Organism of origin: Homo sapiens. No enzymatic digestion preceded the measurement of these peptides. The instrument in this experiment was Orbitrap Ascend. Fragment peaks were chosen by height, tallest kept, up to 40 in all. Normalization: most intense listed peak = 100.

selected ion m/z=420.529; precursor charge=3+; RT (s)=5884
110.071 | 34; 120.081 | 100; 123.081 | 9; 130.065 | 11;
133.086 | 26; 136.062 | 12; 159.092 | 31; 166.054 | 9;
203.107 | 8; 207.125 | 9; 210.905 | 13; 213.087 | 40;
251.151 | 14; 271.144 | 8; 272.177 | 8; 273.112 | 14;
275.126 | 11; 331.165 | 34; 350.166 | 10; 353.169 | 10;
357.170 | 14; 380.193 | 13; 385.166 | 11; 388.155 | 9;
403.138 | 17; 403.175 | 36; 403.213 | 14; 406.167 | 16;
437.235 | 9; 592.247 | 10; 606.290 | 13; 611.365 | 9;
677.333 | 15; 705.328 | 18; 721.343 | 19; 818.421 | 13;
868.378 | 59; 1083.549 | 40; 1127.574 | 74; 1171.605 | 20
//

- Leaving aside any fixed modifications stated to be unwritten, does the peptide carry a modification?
  Reportable modification: yes; oxidation on M9.

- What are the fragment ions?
    110.07 imm H
  120.08 imm F
  159.09 imm W
  166.05 y1
  331.17 y7 3+
  353.17 b5 2+
  388.16 b3-H2O
  406.17 b3
  592.25 b4
  677.33 a5
  705.33 b5
  818.42 b6

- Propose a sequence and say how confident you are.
    MHHWLLFEM(ox) (0.99)